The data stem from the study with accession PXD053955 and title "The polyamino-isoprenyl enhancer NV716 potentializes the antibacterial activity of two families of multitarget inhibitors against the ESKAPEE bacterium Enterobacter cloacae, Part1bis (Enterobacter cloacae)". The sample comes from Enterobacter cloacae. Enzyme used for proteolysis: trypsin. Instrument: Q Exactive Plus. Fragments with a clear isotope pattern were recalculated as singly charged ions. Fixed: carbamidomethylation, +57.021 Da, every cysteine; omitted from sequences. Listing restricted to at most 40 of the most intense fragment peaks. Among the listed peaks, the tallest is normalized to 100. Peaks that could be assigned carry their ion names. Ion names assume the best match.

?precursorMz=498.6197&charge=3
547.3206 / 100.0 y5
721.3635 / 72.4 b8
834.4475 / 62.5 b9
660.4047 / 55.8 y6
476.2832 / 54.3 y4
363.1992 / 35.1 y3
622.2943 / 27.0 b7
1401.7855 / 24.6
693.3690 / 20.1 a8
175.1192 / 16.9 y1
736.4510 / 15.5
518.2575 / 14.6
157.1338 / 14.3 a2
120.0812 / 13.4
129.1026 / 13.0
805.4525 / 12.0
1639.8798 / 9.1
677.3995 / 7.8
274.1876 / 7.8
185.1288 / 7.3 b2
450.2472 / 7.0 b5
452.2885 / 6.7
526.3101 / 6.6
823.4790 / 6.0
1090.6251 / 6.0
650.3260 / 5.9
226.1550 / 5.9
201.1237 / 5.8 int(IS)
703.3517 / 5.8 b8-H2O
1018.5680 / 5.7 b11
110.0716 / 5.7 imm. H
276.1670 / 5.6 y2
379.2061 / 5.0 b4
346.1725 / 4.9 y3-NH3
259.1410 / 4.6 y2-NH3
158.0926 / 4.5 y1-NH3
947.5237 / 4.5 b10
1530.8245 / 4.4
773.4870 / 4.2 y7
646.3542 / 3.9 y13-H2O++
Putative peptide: ALGHAGDVLLAISTR
Conf.: 0.99
Precursor error: +0.7 ppm; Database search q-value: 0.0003; Source protein: DnaA initiator-associating protein DiaA (diaA, A0A0M2GBM8); Precursor neutral mass: 1492.837 Da; Residues the ladder does not order: A1-L2, G3-H4, G6-D7